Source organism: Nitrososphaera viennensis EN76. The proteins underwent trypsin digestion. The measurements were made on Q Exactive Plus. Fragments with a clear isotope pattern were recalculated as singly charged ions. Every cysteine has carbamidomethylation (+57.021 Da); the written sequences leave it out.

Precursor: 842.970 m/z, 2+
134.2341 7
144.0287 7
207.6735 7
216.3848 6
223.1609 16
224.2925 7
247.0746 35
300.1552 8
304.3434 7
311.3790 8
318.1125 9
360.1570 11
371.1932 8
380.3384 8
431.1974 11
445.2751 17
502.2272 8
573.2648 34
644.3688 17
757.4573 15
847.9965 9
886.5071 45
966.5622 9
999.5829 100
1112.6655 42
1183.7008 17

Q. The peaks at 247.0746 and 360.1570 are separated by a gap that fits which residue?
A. Difference 113.0824, in line with leucine or isoleucine (L/I) (residue mass 113.0841).

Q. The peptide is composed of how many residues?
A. A total of 17 residues.

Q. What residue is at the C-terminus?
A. K, lysine.

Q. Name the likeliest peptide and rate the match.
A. MDIAAAILEIAQGGAIK
Certainty: 99%

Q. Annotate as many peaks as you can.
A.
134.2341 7 none
144.0287 7 none
207.6735 7 none
216.3848 6 none
223.1609 16 none
224.2925 7 none
247.0746 35 b2
300.1552 8 internal DIA
304.3434 7 none
311.3790 8 none
318.1125 9 none
360.1570 11 b3
371.1932 8 internal DIAA
380.3384 8 none
431.1974 11 b4
445.2751 17 y5
502.2272 8 b5
573.2648 34 b6
644.3688 17 y7
757.4573 15 y8
847.9965 9 none
886.5071 45 y9
966.5622 9 none
999.5829 100 y10
1112.6655 42 y11
1183.7008 17 y12

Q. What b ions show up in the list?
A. b2, b3, b4, b5 and b6.